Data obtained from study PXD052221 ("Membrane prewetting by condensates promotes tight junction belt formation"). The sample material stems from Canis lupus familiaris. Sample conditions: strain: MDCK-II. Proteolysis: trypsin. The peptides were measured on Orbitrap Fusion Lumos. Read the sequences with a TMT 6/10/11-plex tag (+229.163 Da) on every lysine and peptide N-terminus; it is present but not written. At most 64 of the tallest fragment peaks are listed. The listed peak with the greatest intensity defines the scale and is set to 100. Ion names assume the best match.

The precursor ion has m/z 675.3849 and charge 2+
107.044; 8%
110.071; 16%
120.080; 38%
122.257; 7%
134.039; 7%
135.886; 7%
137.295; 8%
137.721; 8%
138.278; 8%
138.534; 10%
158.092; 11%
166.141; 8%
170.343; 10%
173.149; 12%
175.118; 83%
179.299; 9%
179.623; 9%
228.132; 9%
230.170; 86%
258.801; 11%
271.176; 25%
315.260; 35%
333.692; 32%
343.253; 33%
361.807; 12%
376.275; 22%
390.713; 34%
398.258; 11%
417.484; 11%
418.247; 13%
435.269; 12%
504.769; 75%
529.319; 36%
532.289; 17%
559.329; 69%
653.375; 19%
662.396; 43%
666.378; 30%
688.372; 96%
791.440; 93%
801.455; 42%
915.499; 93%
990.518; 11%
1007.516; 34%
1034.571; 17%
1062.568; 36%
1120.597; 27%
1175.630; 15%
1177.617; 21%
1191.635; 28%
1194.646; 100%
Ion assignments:
m/z 175.118: y1 +R
m/z 435.269: y3 +FL
m/z 662.396: y5 +IN
m/z 791.440: y6 +E
m/z 1007.516: y8 +TD
m/z 343.253: b1 +L
m/z 559.329: b3 +TD
m/z 688.372: b4 +E
m/z 801.455: b5 +I
m/z 915.499: b6 +N
m/z 1062.568: b7 +F
m/z 158.092: y1-NH3
m/z 271.176: y2-NH3
m/z 418.247: y3-NH3
m/z 532.289: y4-NH3
m/z 315.260: a1
m/z 1034.571: a7
m/z 666.378: precursor-H2O++
m/z 228.132: internal IN
m/z 120.080: imm. F
m/z 230.170: tag ion
Interpretation: LTDEINFLR
Estimated probability: 50%
Could also be: LTDELNFLR, 50%
The I/L forms fit the peaks equally well.
Observed mass: 1348.755 Da